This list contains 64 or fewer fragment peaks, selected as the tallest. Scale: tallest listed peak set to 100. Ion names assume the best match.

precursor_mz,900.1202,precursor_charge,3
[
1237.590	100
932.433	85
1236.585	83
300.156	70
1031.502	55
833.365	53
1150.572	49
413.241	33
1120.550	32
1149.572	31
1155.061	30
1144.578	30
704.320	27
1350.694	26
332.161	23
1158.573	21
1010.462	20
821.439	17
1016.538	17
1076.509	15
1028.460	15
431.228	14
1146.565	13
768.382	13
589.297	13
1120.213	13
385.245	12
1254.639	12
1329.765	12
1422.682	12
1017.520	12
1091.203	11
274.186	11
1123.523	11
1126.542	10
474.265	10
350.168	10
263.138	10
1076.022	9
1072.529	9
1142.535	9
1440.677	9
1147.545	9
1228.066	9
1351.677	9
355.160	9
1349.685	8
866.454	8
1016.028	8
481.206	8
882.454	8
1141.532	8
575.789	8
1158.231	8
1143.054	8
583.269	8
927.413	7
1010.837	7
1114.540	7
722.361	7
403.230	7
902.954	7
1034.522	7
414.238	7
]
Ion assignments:
274.19  y2
300.16  b3
355.16  internal PEQ
385.25  a4
403.23  y3
413.24  b4
474.27  y4
583.27  internal PEQVE
589.30  y5
704.32  y6
833.37  y7
866.45  b8
932.43  y8
1031.50  y9
1034.52  b10-H2O
1143.05  y21²⁺
1144.58  y10
1422.68  b14-H2O
1440.68  b14
Sequence: AEVIPEQVEGGTETLLVVEDDAEVR selected as M+1
Certainty: probable, 90%
Chemical formula: C115H189N29O45; Order not shown by the fragments: A1-V3, P5-V8, E9-T14, V24-R25

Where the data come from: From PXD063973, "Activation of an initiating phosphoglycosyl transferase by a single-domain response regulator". The origin of the sample is Myxococcus xanthus DK 1622. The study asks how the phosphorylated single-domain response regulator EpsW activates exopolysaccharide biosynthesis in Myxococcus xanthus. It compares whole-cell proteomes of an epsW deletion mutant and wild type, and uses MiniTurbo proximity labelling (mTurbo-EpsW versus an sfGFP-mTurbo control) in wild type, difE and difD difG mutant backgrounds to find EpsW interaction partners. Sample conditions: strain: DK1622 background; material: cells. Peptides were produced with trypsin as the protease. Tandem mass spectra were obtained on Orbitrap Exploris 480 by means of HCD fragmentation.